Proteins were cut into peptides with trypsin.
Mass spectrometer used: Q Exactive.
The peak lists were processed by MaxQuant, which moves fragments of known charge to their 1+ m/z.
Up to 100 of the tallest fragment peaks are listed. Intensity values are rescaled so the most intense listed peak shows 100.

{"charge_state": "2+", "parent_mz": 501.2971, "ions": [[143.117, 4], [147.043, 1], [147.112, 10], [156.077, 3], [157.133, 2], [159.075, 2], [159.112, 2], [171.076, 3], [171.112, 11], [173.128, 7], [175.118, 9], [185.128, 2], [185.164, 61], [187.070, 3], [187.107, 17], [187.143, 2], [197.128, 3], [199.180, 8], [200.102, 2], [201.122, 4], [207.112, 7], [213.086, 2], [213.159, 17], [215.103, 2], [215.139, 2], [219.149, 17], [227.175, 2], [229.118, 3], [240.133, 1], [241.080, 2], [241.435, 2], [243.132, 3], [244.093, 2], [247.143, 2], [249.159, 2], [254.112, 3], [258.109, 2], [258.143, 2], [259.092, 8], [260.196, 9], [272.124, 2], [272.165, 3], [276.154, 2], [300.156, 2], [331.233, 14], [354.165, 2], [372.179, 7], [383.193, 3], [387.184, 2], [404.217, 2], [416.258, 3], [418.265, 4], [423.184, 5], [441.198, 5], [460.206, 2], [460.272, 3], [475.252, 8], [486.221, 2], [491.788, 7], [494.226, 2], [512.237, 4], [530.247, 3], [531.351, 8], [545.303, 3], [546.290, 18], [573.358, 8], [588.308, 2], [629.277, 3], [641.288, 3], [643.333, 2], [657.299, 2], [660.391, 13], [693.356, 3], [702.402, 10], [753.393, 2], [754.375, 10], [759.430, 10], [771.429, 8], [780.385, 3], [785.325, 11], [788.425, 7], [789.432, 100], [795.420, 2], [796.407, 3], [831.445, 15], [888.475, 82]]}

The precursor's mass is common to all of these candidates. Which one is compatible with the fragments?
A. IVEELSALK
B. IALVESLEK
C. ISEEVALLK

A; IVEELSALK.

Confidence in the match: 99%
Peak annotations: 789.43 = y7 | 185.16 = a2 | 213.16 = b2 | 331.23 = y3 | 660.39 = y6 | 147.11 = y1 | 260.20 = y2 | 771.43 = y7-H2O | 531.35 = y5 | 372.18 = int EEL | 418.27 = y4 | 201.12 = y4-NH3 2+ | 354.17 = int EEL-H2O